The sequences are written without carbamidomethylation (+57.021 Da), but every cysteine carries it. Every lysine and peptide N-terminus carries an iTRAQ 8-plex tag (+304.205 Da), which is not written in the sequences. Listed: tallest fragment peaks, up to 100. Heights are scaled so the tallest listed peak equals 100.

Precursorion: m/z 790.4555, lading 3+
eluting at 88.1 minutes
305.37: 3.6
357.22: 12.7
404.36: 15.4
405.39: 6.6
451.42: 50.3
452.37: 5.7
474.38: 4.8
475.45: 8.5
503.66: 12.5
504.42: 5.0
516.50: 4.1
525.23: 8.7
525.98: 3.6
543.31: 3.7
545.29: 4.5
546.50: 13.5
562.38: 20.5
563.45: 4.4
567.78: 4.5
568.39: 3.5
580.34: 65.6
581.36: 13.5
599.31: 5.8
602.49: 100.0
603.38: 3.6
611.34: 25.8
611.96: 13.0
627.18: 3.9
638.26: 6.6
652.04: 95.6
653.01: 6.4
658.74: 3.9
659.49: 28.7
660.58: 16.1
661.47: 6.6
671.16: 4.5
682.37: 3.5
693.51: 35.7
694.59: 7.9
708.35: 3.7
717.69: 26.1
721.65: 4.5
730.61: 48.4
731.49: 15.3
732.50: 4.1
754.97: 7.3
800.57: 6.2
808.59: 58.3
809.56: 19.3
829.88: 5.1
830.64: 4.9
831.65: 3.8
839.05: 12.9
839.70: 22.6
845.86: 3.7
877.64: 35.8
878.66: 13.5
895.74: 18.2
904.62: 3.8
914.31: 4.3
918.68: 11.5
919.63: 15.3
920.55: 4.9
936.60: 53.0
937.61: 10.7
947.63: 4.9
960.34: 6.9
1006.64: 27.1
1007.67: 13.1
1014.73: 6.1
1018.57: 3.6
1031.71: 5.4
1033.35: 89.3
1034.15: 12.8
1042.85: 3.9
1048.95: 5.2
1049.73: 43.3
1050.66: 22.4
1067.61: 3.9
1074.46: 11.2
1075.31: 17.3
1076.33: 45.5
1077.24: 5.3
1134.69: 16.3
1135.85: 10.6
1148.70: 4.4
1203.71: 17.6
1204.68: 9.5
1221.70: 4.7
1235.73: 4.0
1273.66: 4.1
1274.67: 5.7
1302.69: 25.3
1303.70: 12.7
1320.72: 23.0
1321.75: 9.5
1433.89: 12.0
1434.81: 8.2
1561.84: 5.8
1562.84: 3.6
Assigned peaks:
451.42 y_1
580.34 y_2
693.51 y_3
808.59 y_4
936.60 y_5
1049.73 y_6
1148.70 y_7
1235.73 y_8
682.37 y_9++
404.36 b_1
475.45 b_2
546.50 b_3
659.49 b_4
730.61 b_5
877.64 b_6
1006.64 b_7
1134.69 b_8
1221.70 b_9
611.34 b_9++
1320.72 b_10
1433.89 b_11
717.69 b_11++
1561.84 b_12
839.05 b_13++
895.74 b_14++
562.38 y_2-H2O
918.68 y_5-H2O
919.63 y_5-NH3
1031.71 y_6-H2O
1203.71 b_9-H2O
602.49 b_9-H2O++
652.04 b_10-H2O++
452.37 y_1 13C
581.36 y_2 13C
660.58 b_4 13C
694.59 y_3 13C
731.49 b_5 13C
809.56 y_4 13C
878.66 b_6 13C
920.55 y_5-NH3 13C
937.61 y_5 13C
1007.67 b_7 13C
1050.66 y_6 13C
1135.85 b_8 13C
1204.68 b_9-H2O 13C
1321.75 b_10 13C
1434.81 b_11 13C
1562.84 b_12 13C
ID: VAALAFEQSVLQDLEK
Match probability: 0.99
Mods: only the fixed ones; Elemental formula: C93[13C]14H177N25[15N]2O32; Mass error: -0.7 ppm; Share of listed intensity explained: 70%; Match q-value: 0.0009; From protein: RAB36, member RAS oncogene family (Rab36, A0ABK0L3X9); Residues the ladder does not order: none

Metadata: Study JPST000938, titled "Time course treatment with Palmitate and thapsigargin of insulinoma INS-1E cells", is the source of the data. This sample is of Rattus rattus origin. Experimental condition: material: INS-1E insulinoma cells; strain: INS-1E. Peptides were produced with trypsin as the protease. MS/MS on LTQ Orbitrap Velos, fragmentation by CID. The fragment scans are low resolution (about ±0.5 m/z).